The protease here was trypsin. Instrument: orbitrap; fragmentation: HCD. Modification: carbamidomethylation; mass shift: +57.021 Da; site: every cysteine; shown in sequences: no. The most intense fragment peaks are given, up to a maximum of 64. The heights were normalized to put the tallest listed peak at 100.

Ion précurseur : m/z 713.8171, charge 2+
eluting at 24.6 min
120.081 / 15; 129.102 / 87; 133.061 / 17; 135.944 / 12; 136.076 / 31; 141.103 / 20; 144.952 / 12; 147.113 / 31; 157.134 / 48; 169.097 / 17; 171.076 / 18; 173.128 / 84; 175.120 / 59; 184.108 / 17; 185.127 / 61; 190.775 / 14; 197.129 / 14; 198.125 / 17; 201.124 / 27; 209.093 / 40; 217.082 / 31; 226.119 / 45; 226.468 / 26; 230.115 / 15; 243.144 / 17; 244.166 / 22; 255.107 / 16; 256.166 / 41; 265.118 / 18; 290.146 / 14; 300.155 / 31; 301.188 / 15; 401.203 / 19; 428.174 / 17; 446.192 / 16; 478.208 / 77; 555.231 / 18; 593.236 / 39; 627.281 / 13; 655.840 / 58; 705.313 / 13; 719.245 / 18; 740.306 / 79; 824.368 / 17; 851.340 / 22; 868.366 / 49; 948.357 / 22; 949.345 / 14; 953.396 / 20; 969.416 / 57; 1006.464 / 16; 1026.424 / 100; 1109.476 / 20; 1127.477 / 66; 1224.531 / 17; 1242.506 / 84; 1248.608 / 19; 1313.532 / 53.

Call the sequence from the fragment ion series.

From precursor m/z 713.8171 and charge 2+, the neutral mass comes to 1425.620 Da.

y ions read from the C-terminal end; the starting point is water plus a proton (19.018):
y1 175.120: +156.102 = R
y2 290.146: +115.026 = D
y4 478.208: +188.062 = a mass that would fit G + M, or S + T
y5 593.236: +115.028 = D
y6 740.306: +147.070 = F
y7 868.366: +128.060 = Q
y8 969.416: +101.050 = T
y9 1026.424: +57.008 = G
y10 1127.477: +101.053 = T
y11 1242.506: +115.029 = D
y12 1313.532: +71.026 = A
From the last y ion to the whole peptide (MH+): 113.09 = L/I

The b ladder begins at 1.007 (a proton) and is read from the N-terminus:
b2 185.127: +184.120 = a mass that would fit A + L/I
b3 300.155: +115.028 = D
b4 401.203: +101.048 = T
b ion 1006.464: +605.261 = a gap of unknown composition
Gap between the last b ion and the whole peptide (MH+, less water): 402.15 = a gap of unknown composition

Between the cleavages of b 1006.464 and y 478.208, by the precursor mass: 57.04 = G
Between the cleavages of b 1006.464 and y 290.146, by the precursor mass: 131.02 = M

Matched to IADTGTQFDGMDR, 1425.619 Da calc. Caveat: nothing in these steps tells L from I.

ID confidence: 0.99
Peak annotations: [(120.081, "imm(F)"), (157.134, "a2"), (175.120, "y1"), (185.127, "b2"), (217.082, "int. DT"), (230.115, "int. TQ"), (290.146, "y2"), (300.155, "b3"), (401.203, "b4"), (478.208, "y4"), (555.231, "y10-18(2+)"), (593.236, "y5"), (705.313, "prec-17(2+)"), (740.306, "y6"), (851.340, "y7-17"), (868.366, "y7"), (969.416, "y8"), (1006.464, "b10"), (1026.424, "y9"), (1109.476, "y10-18"), (1127.477, "y10"), (1242.506, "y11"), (1313.532, "y12")]